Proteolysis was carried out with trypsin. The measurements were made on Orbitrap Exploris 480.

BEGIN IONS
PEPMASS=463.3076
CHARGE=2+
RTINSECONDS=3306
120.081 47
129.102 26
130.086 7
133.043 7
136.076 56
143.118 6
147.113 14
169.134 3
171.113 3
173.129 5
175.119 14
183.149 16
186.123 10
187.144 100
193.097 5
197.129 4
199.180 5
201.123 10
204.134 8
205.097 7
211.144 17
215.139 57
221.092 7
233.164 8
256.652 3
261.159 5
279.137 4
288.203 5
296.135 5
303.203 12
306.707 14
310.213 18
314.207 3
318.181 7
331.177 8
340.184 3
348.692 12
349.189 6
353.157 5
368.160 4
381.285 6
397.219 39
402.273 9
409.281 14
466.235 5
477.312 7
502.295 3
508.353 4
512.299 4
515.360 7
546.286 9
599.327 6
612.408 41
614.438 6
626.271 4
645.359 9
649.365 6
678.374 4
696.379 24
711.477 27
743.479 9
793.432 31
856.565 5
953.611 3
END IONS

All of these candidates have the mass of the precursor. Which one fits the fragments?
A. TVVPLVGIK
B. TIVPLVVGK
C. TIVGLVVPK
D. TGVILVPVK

Final answer: B, TIVPLVVGK. Matches (b and y ions) = 2 for A, 10 for B, 6 for C and 1 for D.

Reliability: 0.99
Fragment assignments: y1 147.113 | y2 204.134 | y3 303.203 | y4 402.273 | y5 515.360 | y6 612.408 | y6 2+ 306.707 | y7 711.477 | b2 215.139 | b3 314.207 | y1-H2O 129.102 | y1-NH3 130.086 | y2-H2O 186.123 | b2-H2O 197.129 | a2 187.144 | IVP internal 310.213 | VPLV internal 409.281